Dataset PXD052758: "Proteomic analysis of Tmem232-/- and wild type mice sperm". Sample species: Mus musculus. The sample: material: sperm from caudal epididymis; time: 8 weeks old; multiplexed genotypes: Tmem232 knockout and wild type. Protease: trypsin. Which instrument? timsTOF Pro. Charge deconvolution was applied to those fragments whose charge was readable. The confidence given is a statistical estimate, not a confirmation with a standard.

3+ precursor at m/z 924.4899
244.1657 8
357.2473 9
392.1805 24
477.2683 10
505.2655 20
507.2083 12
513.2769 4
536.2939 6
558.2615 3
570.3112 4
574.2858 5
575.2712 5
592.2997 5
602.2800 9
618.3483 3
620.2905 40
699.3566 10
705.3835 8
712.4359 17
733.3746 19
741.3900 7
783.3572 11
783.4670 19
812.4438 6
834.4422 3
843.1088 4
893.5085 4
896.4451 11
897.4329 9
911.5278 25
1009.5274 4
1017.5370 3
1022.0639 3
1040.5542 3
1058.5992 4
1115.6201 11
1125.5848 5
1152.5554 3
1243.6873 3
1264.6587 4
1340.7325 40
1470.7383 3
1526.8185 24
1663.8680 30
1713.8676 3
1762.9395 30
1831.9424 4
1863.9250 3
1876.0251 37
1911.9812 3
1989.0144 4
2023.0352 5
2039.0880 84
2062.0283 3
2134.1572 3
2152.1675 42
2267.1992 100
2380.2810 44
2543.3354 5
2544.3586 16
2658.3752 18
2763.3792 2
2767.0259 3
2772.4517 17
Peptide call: LDYLDLYLVHWPQGFQAGNALLPK, 0.99
PTMs: none
Elemental formula: C133H195N31O34
Calculated monoisotopic mass: 2770.4483 Da
Backbone bonds with an ion: 19 of 23
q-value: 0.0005
Measured neutral mass: 2770.448 Da
Annotation: 244.17 -> y2 | 357.25 -> y3 | 392.18 -> b3 | 477.27 -> a4 | 505.27 -> b4 | 507.21 -> int DYLD | 592.30 -> a5 | 602.28 -> b5-H2O | 620.29 -> b5 | 705.38 -> a6 | 712.44 -> y7 | 733.37 -> b6 | 783.47 -> y8 | 896.45 -> b7 | 911.53 -> y9 | 1009.53 -> b8 | 1058.60 -> y10 | 1115.62 -> y11 | 1125.58 -> y20-NH3 2+ | 1243.69 -> y12 | 1264.66 -> b22 2+ | 1340.73 -> y13 | 1526.82 -> y14 | 1663.87 -> y15 | 1713.87 -> b14 | 1762.94 -> y16 | 1876.03 -> y17 | 1989.01 -> b16 | 2039.09 -> y18 | 2152.17 -> y19 | 2267.20 -> y20 | 2380.28 -> y21 | 2543.34 -> y22 | 2544.36 -> y22 isotope | 2658.38 -> y23